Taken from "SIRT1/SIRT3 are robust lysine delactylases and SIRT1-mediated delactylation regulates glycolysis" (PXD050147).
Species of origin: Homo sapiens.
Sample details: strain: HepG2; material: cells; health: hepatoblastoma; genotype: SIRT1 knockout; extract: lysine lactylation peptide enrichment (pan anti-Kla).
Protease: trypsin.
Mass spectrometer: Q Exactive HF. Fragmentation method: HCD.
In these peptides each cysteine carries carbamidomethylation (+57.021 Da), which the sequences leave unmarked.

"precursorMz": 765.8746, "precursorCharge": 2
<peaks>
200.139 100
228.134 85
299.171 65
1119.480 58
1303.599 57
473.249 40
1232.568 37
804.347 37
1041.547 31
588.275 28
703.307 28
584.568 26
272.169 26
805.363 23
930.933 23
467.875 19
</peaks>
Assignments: 272.169 is y2, 473.249 is y4, 588.275 is y5, 703.307 is y6, 804.347 is y7, 1119.480 is y9, 1232.568 is y10, 1303.599 is y11, 228.134 is b2, 299.171 is b3, 200.139 is a2
Best hit: NIALDK[+72.0211]TDDSNPR
Estimated probability: 0.75
Precursor neutral mass: 1529.735 Da